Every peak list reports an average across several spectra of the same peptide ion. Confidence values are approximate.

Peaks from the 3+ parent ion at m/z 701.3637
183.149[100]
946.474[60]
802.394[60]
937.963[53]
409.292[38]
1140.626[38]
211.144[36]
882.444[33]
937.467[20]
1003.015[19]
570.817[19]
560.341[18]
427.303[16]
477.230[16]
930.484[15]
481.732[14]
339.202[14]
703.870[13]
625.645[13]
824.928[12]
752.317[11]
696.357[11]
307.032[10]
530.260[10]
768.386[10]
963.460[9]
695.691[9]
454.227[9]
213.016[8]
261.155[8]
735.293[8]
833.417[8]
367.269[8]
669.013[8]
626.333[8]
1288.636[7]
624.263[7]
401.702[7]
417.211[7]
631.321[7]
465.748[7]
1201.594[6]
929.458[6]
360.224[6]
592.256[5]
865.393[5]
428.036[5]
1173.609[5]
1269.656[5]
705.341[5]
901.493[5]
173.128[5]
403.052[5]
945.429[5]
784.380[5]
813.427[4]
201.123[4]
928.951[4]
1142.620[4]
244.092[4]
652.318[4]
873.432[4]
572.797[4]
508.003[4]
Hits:
#1 PIQDLEHEPIKPLDNSEK 0.99
Modifications: none | Share of listed intensity explained: 73% | From protein: Inner membrane protein YhjD (yhjD, P37642) | Order taken from the database: N15-K18
Interpreted peaks:
m/z 477.230: y4
m/z 592.256: y5
m/z 705.341: y6
m/z 802.394: y7
m/z 401.702: y7^2
m/z 930.484: y8
m/z 465.748: y8^2
m/z 1140.626: y10
m/z 570.817: y10^2
m/z 703.870: y12^2
m/z 768.386: y13^2
m/z 824.928: y14^2
m/z 882.444: y15^2
m/z 946.474: y16^2
m/z 631.321: y16^3
m/z 1003.015: y17^2
m/z 669.013: y17^3
m/z 211.144: b2
m/z 339.202: b3
m/z 454.227: b4
m/z 696.357: b6
m/z 833.417: b7
m/z 417.211: b7^2
m/z 481.732: b8^2
m/z 530.260: b9^2
m/z 813.427: b14^2
m/z 784.380: y7-18
m/z 626.333: y11-18^2
m/z 873.432: y15-18^2
m/z 937.467: y16-18^2
m/z 937.963: y16-17^2
m/z 945.429: b8-17
m/z 183.149: a2
m/z 695.691: prec-17^3
m/z 244.092: internal-QD

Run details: The sample derives from Escherichia coli. Tandem mass spectra were obtained by HCD.